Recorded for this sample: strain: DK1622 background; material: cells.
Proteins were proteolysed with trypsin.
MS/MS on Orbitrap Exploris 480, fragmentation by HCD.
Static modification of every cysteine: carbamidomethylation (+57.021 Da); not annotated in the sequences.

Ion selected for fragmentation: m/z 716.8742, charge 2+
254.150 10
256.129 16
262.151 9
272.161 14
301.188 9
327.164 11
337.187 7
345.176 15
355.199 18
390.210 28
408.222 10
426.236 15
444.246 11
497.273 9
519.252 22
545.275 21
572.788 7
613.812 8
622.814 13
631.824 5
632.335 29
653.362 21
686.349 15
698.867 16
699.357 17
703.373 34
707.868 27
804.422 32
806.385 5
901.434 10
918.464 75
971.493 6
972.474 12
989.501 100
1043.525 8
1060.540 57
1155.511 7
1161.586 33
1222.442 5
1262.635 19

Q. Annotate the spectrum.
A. 262.151 y2, 390.210 y4, 519.252 y5, 632.335 y6, 703.373 y7, 804.422 y8, 918.464 y9, 989.501 y10, 1060.540 y11, 1161.586 y12, 1262.635 y13, 631.824 y13^2, 272.161 b3, 444.246 b5, 686.349 y7-NH3, 901.434 y9-NH3, 971.493 y10-H2O, 972.474 y10-NH3, 572.788 y12-NH3^2, 622.814 y13-H2O^2, 254.150 b3-H2O, 355.199 b4-H2O, 426.236 b5-H2O, 497.273 b6-H2O, 707.868 precursor-H2O^2, 345.176 internal ATTA

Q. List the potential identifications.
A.
* VATTAANTALEGASR, firm, 99%

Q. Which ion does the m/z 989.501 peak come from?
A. The peak at m/z 989.501 belongs to y10, i.e. the last 10 residues (ANTALEGASR), charge 1+.